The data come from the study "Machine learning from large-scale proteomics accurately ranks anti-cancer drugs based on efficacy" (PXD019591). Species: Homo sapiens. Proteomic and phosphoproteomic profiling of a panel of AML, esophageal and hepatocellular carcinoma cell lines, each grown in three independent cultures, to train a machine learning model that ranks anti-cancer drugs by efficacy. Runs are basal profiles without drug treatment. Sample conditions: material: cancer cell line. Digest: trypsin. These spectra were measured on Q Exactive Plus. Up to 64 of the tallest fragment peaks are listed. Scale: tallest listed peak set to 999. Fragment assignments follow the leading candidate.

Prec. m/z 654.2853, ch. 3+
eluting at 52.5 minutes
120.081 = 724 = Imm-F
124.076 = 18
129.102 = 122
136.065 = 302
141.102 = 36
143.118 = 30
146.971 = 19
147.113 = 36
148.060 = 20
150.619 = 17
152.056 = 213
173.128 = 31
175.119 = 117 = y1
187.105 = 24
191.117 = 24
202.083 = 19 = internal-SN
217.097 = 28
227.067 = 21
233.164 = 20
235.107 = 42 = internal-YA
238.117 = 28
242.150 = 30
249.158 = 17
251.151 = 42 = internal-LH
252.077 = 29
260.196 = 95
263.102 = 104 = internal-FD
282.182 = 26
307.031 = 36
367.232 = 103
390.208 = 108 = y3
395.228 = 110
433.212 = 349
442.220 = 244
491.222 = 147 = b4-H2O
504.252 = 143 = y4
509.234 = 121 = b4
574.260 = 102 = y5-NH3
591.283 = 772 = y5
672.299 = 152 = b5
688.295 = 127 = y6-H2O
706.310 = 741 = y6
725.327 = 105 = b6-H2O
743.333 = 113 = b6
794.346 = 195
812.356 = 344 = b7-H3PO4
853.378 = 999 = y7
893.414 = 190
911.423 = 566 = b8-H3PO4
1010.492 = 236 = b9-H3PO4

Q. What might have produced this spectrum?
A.
1) EELHYAS[Phospho]VVFDSNTNR [almost certain, 99%]

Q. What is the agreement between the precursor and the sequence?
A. Error in ppm: -1.2 (calculated m/z 654.2861).

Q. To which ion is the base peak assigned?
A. You are looking at y7 at m/z 853.378, which corresponds to the last 7 residues (FDSNTNR), charge 1+.